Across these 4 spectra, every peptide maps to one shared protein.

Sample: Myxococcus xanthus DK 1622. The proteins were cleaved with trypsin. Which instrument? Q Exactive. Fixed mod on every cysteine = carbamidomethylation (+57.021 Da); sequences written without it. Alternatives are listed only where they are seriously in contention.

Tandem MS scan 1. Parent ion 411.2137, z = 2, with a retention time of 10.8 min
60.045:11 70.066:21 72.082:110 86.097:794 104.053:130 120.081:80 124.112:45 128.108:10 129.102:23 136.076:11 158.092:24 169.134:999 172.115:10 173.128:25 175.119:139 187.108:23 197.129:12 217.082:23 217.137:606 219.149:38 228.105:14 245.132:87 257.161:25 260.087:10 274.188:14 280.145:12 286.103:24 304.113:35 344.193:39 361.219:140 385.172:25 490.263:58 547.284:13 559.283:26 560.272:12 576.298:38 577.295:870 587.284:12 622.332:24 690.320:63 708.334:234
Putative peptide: LMSESVR
Confidence in the match: 0.99
Runners-up: nothing close
Explained peaks:
577.295 y5
86.097 immonium L/I
217.137 a2
708.334 y6
361.219 y3
175.119 y1
104.053 immonium M
72.082 immonium V
245.132 b2
690.320 y6-H2O
490.263 y4
344.193 y3-NH3
304.113 internal SES
559.283 y5-H2O
257.161 y2-NH3
158.092 y1-NH3
286.103 internal SES-H2O
217.082 internal SE
187.108 internal SV
274.188 y2
280.145 y5-H2O++
560.272 y5-NH3
60.045 immonium S

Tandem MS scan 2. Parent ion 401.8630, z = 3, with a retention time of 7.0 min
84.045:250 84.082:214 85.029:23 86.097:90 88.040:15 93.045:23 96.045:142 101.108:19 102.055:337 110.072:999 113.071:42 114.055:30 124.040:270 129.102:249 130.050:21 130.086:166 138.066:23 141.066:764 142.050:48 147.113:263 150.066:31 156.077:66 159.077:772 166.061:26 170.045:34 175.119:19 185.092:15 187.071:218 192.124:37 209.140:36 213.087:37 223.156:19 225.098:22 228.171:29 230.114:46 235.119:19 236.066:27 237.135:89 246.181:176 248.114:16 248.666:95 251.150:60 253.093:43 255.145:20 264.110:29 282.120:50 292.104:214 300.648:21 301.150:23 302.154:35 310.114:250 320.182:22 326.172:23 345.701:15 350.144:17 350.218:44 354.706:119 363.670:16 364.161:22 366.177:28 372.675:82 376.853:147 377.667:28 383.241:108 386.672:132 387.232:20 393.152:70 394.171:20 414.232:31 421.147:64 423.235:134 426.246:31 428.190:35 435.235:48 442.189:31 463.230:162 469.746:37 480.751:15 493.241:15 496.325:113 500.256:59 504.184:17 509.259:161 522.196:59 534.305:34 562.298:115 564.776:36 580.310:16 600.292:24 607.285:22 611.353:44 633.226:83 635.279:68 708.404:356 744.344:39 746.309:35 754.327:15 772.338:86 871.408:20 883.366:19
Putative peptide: GEGDHPDIHVK
Confidence in the match: 0.99
Runners-up: nothing close
Explained peaks:
110.072 immonium H
159.077 a2
708.404 y6
102.055 immonium E
147.113 y1
84.045 immonium E-H2O
310.114 internal GDH
129.102 y1-H2O
187.071 b2
84.082 immonium K-NH3
246.181 y2
130.086 y1-NH3
463.230 internal HPDI
509.259 y9++
423.235 y7++
354.706 y6++
562.298 internal PDIHV
496.325 y4
383.241 y3
248.666 y4++
86.097 immonium L/I
237.135 internal HV
251.150 internal IH
500.256 y9-H2O++
350.218 internal IHV
611.353 y5
253.093 internal DH
213.087 internal PD
192.124 y3++
564.776 y10-H2O++
209.140 internal HV-CO
414.232 y7-H2O++
228.171 y2-H2O
366.177 internal DIH
326.172 internal PDI
225.098 internal DH-CO
101.108 immonium K
235.119 internal HP
223.156 internal IH-CO
350.144 internal DHP
185.092 internal PD-CO
480.751 y8++
88.040 immonium D
345.701 y6-H2O++

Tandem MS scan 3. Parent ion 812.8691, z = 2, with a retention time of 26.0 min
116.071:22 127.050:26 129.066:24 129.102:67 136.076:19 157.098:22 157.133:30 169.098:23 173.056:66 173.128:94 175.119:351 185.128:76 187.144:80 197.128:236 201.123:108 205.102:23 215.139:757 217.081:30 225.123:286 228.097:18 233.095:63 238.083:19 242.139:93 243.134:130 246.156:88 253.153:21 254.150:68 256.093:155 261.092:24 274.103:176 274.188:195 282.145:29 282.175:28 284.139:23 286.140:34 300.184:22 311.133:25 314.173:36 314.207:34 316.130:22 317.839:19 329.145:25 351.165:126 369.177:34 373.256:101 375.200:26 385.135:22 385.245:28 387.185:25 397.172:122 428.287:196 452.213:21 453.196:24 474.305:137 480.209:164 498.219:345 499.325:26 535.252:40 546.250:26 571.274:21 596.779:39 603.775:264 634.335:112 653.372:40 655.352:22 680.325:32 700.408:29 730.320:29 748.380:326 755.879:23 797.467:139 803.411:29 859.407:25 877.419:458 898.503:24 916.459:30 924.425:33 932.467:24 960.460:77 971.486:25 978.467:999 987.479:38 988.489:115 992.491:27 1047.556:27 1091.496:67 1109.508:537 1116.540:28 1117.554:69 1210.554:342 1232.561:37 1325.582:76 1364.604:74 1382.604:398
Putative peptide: ELGDTMTENCTVVR
Confidence in the match: 0.99
Runners-up: nothing close
Explained peaks:
978.467 y8
215.139 a2
1109.508 y9
877.419 y7
1382.604 y12
175.119 y1
498.219 b5-H2O
1210.554 y10
748.380 y6
225.123 b2-H2O
274.188 y2
274.103 internal GDT
256.093 internal GDT-H2O
474.305 y4
243.134 b2
397.172 b4-H2O
634.335 y5
201.123 internal TV
373.256 y3
173.128 internal TV-CO
960.460 y8-H2O
1325.582 y11
1364.604 y12-H2O
1091.496 y9-H2O
173.056 internal GD
233.095 internal TM
596.779 y10-H2O++
286.140 internal LGD
217.081 internal DT
282.145 b3-H2O
546.250 y9-H2O++
859.407 y7-H2O
387.185 internal LGDT
205.102 internal TM-CO

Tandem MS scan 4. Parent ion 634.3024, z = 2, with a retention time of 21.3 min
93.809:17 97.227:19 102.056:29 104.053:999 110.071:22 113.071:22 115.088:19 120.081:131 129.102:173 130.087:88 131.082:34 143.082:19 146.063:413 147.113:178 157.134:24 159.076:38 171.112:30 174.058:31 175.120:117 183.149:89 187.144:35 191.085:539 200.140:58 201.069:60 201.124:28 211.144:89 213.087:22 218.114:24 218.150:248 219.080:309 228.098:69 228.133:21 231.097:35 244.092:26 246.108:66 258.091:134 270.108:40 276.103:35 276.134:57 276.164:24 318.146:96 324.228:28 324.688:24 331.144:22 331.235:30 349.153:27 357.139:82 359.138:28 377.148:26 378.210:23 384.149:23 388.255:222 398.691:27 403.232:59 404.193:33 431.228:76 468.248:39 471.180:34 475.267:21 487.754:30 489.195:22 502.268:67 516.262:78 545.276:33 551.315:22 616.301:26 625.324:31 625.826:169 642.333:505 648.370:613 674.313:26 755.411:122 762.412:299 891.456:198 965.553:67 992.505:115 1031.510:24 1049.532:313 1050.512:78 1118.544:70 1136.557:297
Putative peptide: MSGTENPYGLAK
Confidence in the match: 0.99
Runners-up: nothing close
Explained peaks:
104.053 immonium M
648.370 y6
191.085 a2
1049.532 y10
219.080 b2
762.412 y7
1136.557 y11
218.150 y2
388.255 y4
891.456 y8
147.113 y1
129.102 y1-H2O
258.091 b3-H2O
992.505 y9
318.146 internal PYG
130.087 y1-NH3
516.262 y10-H2O++
431.228 internal PYGL
1118.544 y11-H2O
228.098 internal SGT-H2O
502.268 internal PYGLA
246.108 internal SGT
201.069 b2-H2O
200.140 y2-H2O
159.076 internal GT
231.097 internal TE
276.103 b3
131.082 internal GT-CO
331.235 y3
171.112 internal GL
487.754 y9-H2O++
102.056 immonium E
359.138 b4-H2O
201.124 y2-NH3
349.153 a4
244.092 internal EN
377.148 b4
1031.510 y10-H2O
324.688 y6++
213.087 internal TE-H2O
551.315 y5

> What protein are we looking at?
succinate dehydrogenase (sdhA, Q1D6J1).

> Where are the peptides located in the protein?
GEGDHPDIHVK (59-69), LMSESVR (250-256), MSGTENPYGLAK (471-482), ELGDTMTENCTVVR (483-496).

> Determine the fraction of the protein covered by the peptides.
Residues covered: 44; residues in the protein: 626; coverage: 7%.